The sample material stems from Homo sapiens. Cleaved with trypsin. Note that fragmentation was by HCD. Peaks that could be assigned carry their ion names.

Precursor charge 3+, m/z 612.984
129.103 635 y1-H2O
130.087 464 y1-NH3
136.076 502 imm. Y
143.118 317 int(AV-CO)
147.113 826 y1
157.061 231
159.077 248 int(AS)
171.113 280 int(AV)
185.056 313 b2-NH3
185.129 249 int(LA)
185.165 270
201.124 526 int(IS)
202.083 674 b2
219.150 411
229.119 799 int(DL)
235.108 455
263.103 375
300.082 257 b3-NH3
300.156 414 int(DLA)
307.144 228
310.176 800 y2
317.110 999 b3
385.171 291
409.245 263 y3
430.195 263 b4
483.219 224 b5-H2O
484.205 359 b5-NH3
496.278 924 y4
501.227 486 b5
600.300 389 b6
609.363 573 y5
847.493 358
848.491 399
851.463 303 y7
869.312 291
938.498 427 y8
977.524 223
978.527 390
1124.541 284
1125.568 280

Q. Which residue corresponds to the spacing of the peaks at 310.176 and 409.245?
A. Between the peaks lies a gap of 99.069, matching valine (V), for which the residue mass is 99.068.

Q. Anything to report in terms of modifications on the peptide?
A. No, nothing to report.

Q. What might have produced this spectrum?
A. SNDLAVLDASNQISVYK, 0.99

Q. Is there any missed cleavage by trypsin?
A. Count: 0.

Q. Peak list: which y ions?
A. y1, y2, y3, y4, y5, y7 and y8.

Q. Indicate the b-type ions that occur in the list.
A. b2, b3, b4, b5 and b6.

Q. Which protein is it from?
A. Elongator complex protein 1 (ELP1, O95163), residues 436 to 452.